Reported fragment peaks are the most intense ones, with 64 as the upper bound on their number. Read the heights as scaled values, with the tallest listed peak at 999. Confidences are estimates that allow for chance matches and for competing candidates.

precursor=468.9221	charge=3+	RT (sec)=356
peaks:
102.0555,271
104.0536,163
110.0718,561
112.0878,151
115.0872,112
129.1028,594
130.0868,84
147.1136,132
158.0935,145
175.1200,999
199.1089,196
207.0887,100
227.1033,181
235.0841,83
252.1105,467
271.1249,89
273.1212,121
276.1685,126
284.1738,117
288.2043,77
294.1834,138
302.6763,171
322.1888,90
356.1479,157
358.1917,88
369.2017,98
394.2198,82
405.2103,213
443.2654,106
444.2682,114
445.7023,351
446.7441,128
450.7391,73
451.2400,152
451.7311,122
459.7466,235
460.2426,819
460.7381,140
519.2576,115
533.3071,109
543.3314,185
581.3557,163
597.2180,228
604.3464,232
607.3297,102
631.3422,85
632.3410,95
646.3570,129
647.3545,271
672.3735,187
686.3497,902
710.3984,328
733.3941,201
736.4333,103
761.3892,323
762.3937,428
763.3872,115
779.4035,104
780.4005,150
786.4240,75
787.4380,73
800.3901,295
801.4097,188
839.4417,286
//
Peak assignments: {"175.1200": "y1 +R", "276.1685": "y2 +T", "405.2103": "y3 +E", "533.3071": "y4 +K", "604.3464": "y5 +A", "302.6763": "y5++", "733.3941": "y6 +E", "543.3314": "b5", "672.3735": "b6 +E", "801.4097": "b7 +E", "158.0935": "y1-NH3", "358.1917": "y6-H2O++", "102.0555": "imm. E", "112.0878": "imm. R-NH3"}
What it could be:
* ARTTLEEAKETR (confidence 99%)
Molecular formula: C57H101N19O22; Calculated mass: 1403.7369 Da; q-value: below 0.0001; Protein match: Nuclease SbcCD subunit C (DEACI_0396, A0A8S0VVR2); Precursor neutral mass: 1403.744 Da

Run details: The sample was obtained from Acididesulfobacillus acetoxydans. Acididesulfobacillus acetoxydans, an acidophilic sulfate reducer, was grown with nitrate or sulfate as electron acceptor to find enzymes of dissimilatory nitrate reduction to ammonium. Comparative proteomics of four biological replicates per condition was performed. Experimental condition: strain: DSM 29876; material: cells; medium: anoxic basal medium with glycerol and yeast extract; time: mid-exponential phase; treatment: nitrate as electron acceptor (20 mM nitrate). Digested with trypsin. Spectra from Orbitrap Exploris 480, fragmentation method HCD.